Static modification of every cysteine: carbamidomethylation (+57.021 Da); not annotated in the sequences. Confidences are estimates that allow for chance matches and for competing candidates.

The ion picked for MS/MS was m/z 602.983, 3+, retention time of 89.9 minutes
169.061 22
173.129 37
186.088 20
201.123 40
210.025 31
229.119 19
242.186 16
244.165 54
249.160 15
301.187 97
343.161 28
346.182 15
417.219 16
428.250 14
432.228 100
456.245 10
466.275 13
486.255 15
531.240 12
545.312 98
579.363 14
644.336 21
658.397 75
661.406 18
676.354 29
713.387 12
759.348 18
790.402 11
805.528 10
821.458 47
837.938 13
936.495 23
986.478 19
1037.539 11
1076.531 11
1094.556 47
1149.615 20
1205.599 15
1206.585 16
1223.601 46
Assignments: 244.17 y2+, 301.19 y3+, 432.23 y4+, 545.31 y5+, 658.40 y6+, 821.46 y7+, 936.50 y8+, 1037.54 y9+, 1094.56 y10+, 1223.60 y11+, 676.35 y12++, 790.40 y14++, 343.16 b4+, 456.25 b5+, 713.39 b7+, 986.48 b10+, 1205.60 y11-H2O+, 837.94 y15-H2O++, 428.25 a5+, 201.12 int. LD-CO, 229.12 int. LD, 242.19 int. LK, 486.26 int. DLKE
Proposed sequence: GGLDLKEGTDYLIMGPK (99%)
Modifications: none
Calculated mass: 1805.9233 Da
Share of listed intensity explained: 73%
Protein match: Venom factor isoform X1 (LOC106592053, A0ABM3DZ83)
Protein's organism: Salmo salar
Precursor neutral mass: 1805.927 Da

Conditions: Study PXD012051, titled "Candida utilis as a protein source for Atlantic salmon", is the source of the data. This one is from Salmo salar. Sample details: material: blood plasma. The enzyme used for digestion was trypsin. The instrument used was Q Exactive.